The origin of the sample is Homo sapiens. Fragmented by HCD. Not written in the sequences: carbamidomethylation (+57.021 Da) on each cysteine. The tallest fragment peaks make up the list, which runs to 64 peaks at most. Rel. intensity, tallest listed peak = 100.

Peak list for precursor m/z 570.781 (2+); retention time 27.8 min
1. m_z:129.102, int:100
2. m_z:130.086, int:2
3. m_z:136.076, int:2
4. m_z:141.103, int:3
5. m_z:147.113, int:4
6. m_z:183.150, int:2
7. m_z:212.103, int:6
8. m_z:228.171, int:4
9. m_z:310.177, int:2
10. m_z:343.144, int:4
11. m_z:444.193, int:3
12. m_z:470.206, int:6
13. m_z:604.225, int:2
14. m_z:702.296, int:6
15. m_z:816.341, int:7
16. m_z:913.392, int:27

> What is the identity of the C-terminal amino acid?
K = lysine.

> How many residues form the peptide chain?
Number of residues: 9.

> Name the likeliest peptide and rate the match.
VKPNMTCYK
Confidence: secure, 99%

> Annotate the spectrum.
y1 147.11; y2 310.18; y3 470.21; y5 702.30; y6 816.34; y7 913.39; b2 228.17; y1-H2O 129.10; y1-NH3 130.09; int. PNM 343.14; int. PNMT 444.19; int. PNMTC 604.23; Imm-Y 136.08

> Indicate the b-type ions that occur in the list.
b2.

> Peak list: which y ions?
y1, y2, y3, y5, y6 and y7.